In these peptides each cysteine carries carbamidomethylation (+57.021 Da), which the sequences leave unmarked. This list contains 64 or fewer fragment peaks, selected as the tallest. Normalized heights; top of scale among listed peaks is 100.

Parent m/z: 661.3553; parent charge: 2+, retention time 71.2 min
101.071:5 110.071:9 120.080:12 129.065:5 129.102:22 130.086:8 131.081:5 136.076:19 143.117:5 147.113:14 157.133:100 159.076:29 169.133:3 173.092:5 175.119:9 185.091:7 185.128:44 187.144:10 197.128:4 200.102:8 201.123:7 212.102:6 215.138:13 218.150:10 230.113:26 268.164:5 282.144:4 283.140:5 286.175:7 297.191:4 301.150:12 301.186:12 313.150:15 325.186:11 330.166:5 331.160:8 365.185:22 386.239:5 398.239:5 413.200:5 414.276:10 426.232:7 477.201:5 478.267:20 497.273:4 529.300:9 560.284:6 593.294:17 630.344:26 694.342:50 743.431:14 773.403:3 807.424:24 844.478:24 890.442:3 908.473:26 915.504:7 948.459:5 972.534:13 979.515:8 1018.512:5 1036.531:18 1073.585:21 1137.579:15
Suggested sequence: AITGATLTDIM[+15.9949]AK
Probability correct: 99%
PTMs: oxidation on M11
Monoisotopic mass: 1320.6959 Da
Matched intensity: 81%
Backbone bonds with an ion: 11 of 12
Neutral mass: 1320.696 Da
Residues whose order the peaks leave open: A1-I2
Annotated peaks: 147.11 [y1]; 218.15 [y2]; 365.19 [y3]; 478.27 [y4]; 593.29 [y5]; 694.34 [y6]; 807.42 [y7]; 908.47 [y8]; 979.52 [y9]; 1036.53 [y10]; 1137.58 [y11]; 185.13 [b2]; 286.18 [b3]; 129.10 [y1-H2O]; 130.09 [y1-NH3]; 201.12 [y2-NH3]; 301.19 [y3-CH4SO]; 529.30 [y5-CH4SO]; 630.34 [y6-CH4SO]; 743.43 [y7-CH4SO]; 844.48 [y8-CH4SO]; 972.53 [y10-CH4SO]; 1018.51 [y10-H2O]; 1073.59 [y11-CH4SO]; 560.28 [y11-H2O^2]; 268.16 [b3-H2O]; 325.19 [b4-H2O]; 497.27 [b6-H2O]; 157.13 [a2]; 101.07 [GA-CO internal]; 129.07 [GA internal]; 131.08 [TG-CO internal]; 159.08 [TG internal]; 173.09 [AT internal]; 187.14 [IT-CO internal]; 197.13 [IT-H2O internal]; 212.10 [TGA-H2O internal]; 215.14 [IT internal]; 230.11 [TGA internal]; 330.17 [LTD internal]; 331.16 [TGAT internal]; 477.20 [TDIM[+15.9949] internal]

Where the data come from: The sample material stems from Mytilus edulis. Conditions of this sample: material: digestive gland mitochondria; extract: phosphoprotein enrichment; treatment: normoxic control. The proteins had been digested by trypsin. Spectra were acquired on Q Exactive.